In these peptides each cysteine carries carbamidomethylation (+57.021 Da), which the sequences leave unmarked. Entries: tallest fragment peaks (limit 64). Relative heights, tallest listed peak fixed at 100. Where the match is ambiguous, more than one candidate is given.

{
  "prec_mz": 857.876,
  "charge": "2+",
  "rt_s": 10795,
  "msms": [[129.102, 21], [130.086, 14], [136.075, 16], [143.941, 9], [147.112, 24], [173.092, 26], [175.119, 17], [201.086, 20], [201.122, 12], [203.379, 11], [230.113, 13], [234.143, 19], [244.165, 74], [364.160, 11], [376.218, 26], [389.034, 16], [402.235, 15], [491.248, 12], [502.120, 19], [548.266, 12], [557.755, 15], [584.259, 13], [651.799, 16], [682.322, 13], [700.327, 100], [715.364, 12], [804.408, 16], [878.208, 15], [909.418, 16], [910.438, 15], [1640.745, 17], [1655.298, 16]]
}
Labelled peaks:
m/z 147.112: y1
m/z 234.143: y2
m/z 376.218: y4
m/z 491.248: y5
m/z 804.408: y8
m/z 557.755: y10^2
m/z 651.799: y12^2
m/z 700.327: y13^2
m/z 201.086: b2
m/z 129.102: y1-H2O
m/z 130.086: y1-NH3
m/z 173.092: a2
m/z 230.113: int AAS
m/z 136.075: imm. Y
Potential peptides:
1) AEDPSTYM[Oxidation]DVVDAASK (confidence 0.99)
Mods: oxidation on M8; Chemical formula: C71H111N17O30S; Share of listed intensity explained: 52%; Backbone bonds with an ion: 9 of 15; Protein: Clathrin heavy chain (TRIADDRAFT_51044, B3SAN9); Position in protein: 1133-1148; Neutral mass: 1713.737 Da

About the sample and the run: The sample material stems from Trichoplax sp. H2. Conditions of this sample: material: whole animals. Digested with trypsin. Fragmentation was carried out by HCD, with Q Exactive as the instrument.